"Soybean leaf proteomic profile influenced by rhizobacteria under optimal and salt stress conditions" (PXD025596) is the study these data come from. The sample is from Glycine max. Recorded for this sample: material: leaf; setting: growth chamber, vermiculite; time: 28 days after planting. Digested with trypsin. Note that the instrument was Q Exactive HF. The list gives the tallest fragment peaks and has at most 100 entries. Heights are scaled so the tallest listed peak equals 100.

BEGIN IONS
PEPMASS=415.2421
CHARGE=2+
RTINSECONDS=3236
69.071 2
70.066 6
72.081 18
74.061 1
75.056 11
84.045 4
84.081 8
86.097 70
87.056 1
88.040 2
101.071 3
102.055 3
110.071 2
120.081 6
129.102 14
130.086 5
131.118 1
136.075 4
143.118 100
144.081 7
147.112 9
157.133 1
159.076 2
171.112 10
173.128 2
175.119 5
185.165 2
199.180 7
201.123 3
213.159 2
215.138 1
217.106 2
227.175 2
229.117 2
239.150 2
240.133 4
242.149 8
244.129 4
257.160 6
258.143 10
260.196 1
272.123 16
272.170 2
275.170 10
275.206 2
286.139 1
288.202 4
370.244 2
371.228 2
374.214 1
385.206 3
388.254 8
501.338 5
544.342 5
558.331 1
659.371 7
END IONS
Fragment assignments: 147.11 = y1 | 275.17 = y2 | 388.25 = y3 | 544.34 = y5 | 659.37 = y6 | 171.11 = b2 | 286.14 = b3 | 129.10 = y1-H2O | 130.09 = y1-NH3 | 257.16 = y2-H2O | 370.24 = y3-H2O | 371.23 = y3-NH3 | 143.12 = a2 | 258.14 = a3 | 185.17 = internal-VI-CO | 201.12 = internal-ID-CO | 213.16 = internal-VI | 229.12 = internal-ID | 242.15 = internal-IQ | 272.12 = internal-DGV | 385.21 = internal-IDGV | 72.08 = imm(V) | 84.05 = imm(Q-NH3) | 84.08 = imm(K-NH3) | 86.10 = imm(L/I) | 88.04 = imm(D) | 101.07 = imm(Q)
Suggested sequence: GIDGVIQK (0.98)
Formula: C36H64N10O12
Bond coverage: 5 of 7
Residues the ladder does not order: G1-I2, G4-V5